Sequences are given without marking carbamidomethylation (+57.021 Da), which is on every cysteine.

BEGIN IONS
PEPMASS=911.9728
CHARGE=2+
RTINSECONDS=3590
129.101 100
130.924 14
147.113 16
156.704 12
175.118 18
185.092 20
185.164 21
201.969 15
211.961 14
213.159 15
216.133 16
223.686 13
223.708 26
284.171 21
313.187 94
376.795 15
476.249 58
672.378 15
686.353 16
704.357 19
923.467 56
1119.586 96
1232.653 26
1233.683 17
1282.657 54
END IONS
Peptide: LDPSKYPVPENWLHK
Est. probability: 0.90
PTMs: none | Elemental formula: C86H127N21O23 | Share of listed intensity explained: 67% | Cleavages seen: 5 of 14 | Stretches of unproven order: L1-K5, P7-V8, P9-L13
Ion assignments:
- y1-H2O, 129.101
- y1, 147.113
- y2, 284.171
- int PSK, 313.187
- int PSKY, 476.249
- b6-H2O, 686.353
- b6, 704.357
- y7, 923.467
- y9, 1119.586
- y10, 1282.657

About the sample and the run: organism=Mus musculus. Sample conditions: material: male germ cells; fraction: fraction 4. Proteolysis was carried out with trypsin. Acquired on Q Exactive HF with HCD.